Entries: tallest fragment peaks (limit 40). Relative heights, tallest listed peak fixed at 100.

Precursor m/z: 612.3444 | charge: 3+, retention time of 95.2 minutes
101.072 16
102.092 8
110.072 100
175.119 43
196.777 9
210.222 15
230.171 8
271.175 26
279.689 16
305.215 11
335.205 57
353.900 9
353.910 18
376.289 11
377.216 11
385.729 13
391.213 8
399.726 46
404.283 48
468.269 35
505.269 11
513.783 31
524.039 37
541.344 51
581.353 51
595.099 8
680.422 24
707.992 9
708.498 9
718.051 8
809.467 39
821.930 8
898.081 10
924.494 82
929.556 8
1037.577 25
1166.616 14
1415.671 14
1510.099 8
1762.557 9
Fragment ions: 175.119 y1 | 468.269 y4 | 581.353 y5 | 680.422 y6 | 809.467 y7 | 924.494 y8 | 1037.577 y9 | 1166.616 y10 | 404.283 b1 | 541.344 b2 | 271.175 b2(2+) | 335.205 b3(2+) | 399.726 b4(2+) | 513.783 b6(2+) | 391.213 b4-17(2+) | 505.269 b6-17(2+) | 376.289 a1 | 101.072 imm(Q) | 110.072 imm(H) | 305.215 cleaved tag
Proposed peptide: (tmtpro)-VHQEIDEVIGHVR (99%)
Modified residues: a TMTpro tag on the N-terminus; Elemental formula: C74[13C]7H132N22[15N]2O24; Calculated monoisotopic mass: 1834.0022 Da; Error: +5.0 ppm; Matched intensity: 76%; Bonds covered: 10 of 12; Measured neutral mass: 1834.011 Da

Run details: Sampled organism(s): Mus musculus. The sample: run type: fraction series; material: liver; fraction: 31. Cleaved with trypsin. Note that the data were acquired on Orbitrap Exploris 480 with HCD fragmentation.